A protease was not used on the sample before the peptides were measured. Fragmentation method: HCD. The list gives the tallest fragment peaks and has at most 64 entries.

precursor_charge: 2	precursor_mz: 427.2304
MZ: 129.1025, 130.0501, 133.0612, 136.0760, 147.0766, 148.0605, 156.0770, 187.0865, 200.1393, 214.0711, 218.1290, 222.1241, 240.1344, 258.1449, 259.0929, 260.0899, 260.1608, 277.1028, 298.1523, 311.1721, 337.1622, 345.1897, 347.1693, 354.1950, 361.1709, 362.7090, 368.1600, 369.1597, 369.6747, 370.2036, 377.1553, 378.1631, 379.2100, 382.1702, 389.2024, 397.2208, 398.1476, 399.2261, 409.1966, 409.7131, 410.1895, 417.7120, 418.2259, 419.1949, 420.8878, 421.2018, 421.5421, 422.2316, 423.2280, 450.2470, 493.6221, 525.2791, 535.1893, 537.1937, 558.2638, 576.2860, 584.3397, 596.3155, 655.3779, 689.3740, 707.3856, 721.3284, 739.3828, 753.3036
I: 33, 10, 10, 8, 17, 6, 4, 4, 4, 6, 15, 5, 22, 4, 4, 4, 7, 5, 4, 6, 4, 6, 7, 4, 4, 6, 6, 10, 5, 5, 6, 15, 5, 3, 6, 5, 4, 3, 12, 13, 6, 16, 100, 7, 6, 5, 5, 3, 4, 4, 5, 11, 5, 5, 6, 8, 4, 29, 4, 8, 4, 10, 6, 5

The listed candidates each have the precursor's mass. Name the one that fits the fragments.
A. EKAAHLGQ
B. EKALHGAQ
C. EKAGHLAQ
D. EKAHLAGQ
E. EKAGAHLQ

Best fit: E

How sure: 0.99
Peak labels:
- 130.0501: y1-NH3
- 147.0766: y1
- 200.1393: int. KA
- 240.1344: b2-H2O
- 258.1449: b2
- 260.1608: y2
- 311.1721: b3-H2O
- 337.1622: int. AGAH
- 345.1897: b7-H2O^2
- 354.1950: b7^2
- 362.7090: y7^2
- 379.2100: y3-H2O
- 397.2208: y3
- 418.2259: p-H2O^2
- 450.2470: y4-H2O
- 525.2791: y5
- 576.2860: b6-H2O
- 596.3155: y6
- 689.3740: b7-H2O
- 707.3856: b7